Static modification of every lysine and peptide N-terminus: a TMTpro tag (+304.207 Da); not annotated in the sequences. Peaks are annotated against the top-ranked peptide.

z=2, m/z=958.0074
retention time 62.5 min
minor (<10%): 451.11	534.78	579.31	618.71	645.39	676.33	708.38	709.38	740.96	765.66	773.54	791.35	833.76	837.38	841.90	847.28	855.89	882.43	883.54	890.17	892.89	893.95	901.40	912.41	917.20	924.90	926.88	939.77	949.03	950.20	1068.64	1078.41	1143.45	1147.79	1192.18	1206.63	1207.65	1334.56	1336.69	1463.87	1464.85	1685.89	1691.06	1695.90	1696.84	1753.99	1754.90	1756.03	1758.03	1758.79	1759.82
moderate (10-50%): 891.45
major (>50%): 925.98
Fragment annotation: y1+ = 451.11, y2+ = 579.31, y3+ = 708.38, b7+ = 1207.65, b8+ = 1336.69, prec-H2O++ = 949.03
Proposed peptide: M[Oxidation]EQQQLEEQK - strong, 90%
Calculated monoisotopic mass: 1914.0014 Da; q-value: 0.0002; Protein: Lymphocyte-specific helicase (Hells, Q60848); Protein positions: 70-79; Organism: Mus musculus; Neutral mass: 1914.000 Da; Residues the ladder does not order: M1-E7

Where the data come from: Organism of origin: Mus musculus. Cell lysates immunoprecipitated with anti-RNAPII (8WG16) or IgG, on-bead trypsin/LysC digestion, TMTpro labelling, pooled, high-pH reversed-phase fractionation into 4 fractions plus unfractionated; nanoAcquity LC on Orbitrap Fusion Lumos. Sample conditions: strain: E14 embryonic stem cells, DPY30-mAID; material: cells; extract: immunoprecipitate; mixed conditions: vehicle (DMSO) 0 h and auxin 8 h; anti-RNA polymerase II and IgG control pull-downs. The sample was digested using trypsin. Mass spectrometer: Orbitrap Fusion Lumos. Fragmentation method: CID. Fragment masses are of low resolution, good to about 0.5 m/z.